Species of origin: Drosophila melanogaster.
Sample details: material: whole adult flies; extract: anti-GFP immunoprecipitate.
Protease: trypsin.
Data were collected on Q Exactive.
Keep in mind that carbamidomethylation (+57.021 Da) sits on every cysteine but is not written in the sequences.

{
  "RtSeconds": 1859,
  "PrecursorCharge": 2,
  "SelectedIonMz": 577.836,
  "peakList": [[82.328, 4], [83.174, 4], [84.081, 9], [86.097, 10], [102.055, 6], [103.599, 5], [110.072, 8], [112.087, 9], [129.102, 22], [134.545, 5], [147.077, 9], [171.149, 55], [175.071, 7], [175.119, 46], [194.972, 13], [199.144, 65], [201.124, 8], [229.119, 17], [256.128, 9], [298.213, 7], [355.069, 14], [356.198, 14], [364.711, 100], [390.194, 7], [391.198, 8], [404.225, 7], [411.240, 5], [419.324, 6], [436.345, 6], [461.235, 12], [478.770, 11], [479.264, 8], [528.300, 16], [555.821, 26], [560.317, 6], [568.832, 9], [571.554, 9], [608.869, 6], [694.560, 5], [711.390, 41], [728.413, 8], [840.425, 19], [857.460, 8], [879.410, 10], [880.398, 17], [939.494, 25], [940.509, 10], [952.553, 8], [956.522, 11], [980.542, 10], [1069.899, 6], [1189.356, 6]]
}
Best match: VVVEPARGTAR [0.99]
Mods: none; Chemical formula: C49H87N17O15; Calculated mass: 1153.6568 Da; Bond coverage: 7 of 10; Protein's organism: Drosophila melanogaster
Ions assigned: 175.119 = y1 +R; 404.225 = y4 +GTA; 560.317 = y5 +R; 728.413 = y7 +PA; 364.711 = y7(2+); 857.460 = y8 +E; 956.522 = y9 +V; 478.770 = y9(2+); 528.300 = y10(2+) +V; 199.144 = b2 +VV; 298.213 = b3 +V; 980.542 = b10; 711.390 = y7-NH3; 356.198 = y7-NH3(2+); 840.425 = y8-NH3; 939.494 = y9-NH3; 171.149 = a2; 952.553 = a10; 568.832 = precursor-H2O(2+); 201.124 = VE-CO internal; 229.119 = VE internal; 102.055 = immonium E; 112.087 = immonium R-NH3